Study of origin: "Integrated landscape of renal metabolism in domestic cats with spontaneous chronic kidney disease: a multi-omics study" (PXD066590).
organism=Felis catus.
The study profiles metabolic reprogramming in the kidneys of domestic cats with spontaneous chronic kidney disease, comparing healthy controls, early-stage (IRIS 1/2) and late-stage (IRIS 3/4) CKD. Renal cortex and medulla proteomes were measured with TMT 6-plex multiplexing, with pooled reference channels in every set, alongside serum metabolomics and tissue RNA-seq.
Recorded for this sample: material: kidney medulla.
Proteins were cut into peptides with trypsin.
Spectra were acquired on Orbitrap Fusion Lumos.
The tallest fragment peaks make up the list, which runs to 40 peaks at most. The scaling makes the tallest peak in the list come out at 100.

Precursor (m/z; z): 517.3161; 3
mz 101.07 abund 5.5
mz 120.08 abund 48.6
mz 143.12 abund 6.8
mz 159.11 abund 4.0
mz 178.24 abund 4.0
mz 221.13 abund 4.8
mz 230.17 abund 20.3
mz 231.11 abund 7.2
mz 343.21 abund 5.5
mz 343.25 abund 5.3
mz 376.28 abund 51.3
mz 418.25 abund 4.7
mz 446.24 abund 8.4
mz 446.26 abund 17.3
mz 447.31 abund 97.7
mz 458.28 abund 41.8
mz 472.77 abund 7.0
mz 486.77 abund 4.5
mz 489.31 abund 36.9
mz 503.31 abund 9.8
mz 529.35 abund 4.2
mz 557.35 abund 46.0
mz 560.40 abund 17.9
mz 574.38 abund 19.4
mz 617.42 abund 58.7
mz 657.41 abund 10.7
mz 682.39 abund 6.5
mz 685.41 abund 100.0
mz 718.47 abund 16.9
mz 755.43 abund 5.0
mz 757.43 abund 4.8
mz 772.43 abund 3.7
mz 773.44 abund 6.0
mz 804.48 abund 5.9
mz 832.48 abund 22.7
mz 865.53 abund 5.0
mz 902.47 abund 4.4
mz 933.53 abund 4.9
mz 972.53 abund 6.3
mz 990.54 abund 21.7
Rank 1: (tmt)-LDVQFTGLAK(tmt) (high)
Elemental formula: C66[13C]8H122N14[15N]2O19
Calculated mass: 1548.9281 Da
Precursor mass error: -1.1 ppm
Intensity explained: 78%
Backbone bonds with an ion: 9 of 9
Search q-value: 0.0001
Species: Felis catus
Observed mass: 1548.926 Da
Order not shown by the fragments: none
Ions assigned:
376.28  y1
447.31  y2
560.40  y3
617.42  y4
718.47  y5
865.53  y6
343.25  b1
458.28  b2
557.35  b3
685.41  b4
832.48  b5
933.53  b6
990.54  b7
972.53  b7-18
529.35  a3
657.41  a4
804.48  a5
101.07  Q immonium
120.08  F immonium
230.17  tag ion